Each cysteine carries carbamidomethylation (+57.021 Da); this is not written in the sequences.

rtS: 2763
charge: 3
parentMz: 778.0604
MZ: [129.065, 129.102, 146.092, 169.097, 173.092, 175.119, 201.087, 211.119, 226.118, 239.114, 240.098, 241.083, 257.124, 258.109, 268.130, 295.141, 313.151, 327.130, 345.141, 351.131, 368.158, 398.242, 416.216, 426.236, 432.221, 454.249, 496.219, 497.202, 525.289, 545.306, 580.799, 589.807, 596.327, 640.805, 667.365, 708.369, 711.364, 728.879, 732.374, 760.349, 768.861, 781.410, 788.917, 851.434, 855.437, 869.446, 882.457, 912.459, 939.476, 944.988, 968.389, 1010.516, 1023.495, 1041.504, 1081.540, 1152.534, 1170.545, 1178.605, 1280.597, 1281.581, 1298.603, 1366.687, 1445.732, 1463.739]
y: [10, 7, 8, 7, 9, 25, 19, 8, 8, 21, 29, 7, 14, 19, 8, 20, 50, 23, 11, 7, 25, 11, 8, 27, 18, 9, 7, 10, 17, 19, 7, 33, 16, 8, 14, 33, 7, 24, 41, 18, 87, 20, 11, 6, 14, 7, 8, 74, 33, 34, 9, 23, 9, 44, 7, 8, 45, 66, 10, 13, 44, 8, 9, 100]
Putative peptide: AEGSVPSQIPSTPAAGTNAAAAAHR
Chance of being right: 99%
Molecular formula: C97H158N32O35 | Monoisotopic mass: 2331.1567 Da | Mass error: +1.1 ppm | Matched intensity: 54% | Bond coverage: 18 of 24 | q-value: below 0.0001 | Precursor neutral mass: 2331.159 Da
Fragment assignments: y16 = 1463.74 | y13 = 1178.61 | int(PSQ) = 313.15 | y16++ = 732.37 | y20++ = 944.99 | y10 = 939.48 | y13++ = 589.81 | b3-H2O = 240.10 | int(PSQI) = 426.24 | y1 = 175.12 | b4-H2O = 327.13 | y11 = 1010.52 | int(PSQ-H2O) = 295.14 | y8 = 781.41 | b3 = 258.11 | b2 = 201.09 | y5 = 525.29 | y6 = 596.33 | y7 = 667.37 | y17++ = 788.92 | b4 = 345.14 | int(AG) = 129.07 | y4 = 454.25 | a2 = 173.09 | y16-H2O = 1445.73 | y15 = 1366.69 | y9 = 882.46 | y12 = 1081.54 | y13-H2O++ = 580.80 | int(PA) = 169.10 | y23+++ = 711.36 | b9 = 869.45 | b9-H2O = 851.43
Further peaks fit a co-eluting peptide: QQQEEGFYLQER, charge 2, m/z 777.86; its peaks: b2 = 257.12 | y3 = 432.22 | y4 = 545.31 | y5 = 708.37 | y6 = 855.44 | y7 = 912.46 | y8 = 1041.50 | y9 = 1170.55 | y10 = 1298.60

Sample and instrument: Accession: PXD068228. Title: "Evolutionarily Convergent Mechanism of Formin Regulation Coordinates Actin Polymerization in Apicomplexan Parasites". The sample under study is from Toxoplasma gondii ME49. Experimental condition: strain: ME49; extract: in-gel tryptic digest. Protease for the digest: trypsin. Which instrument? Orbitrap Eclipse.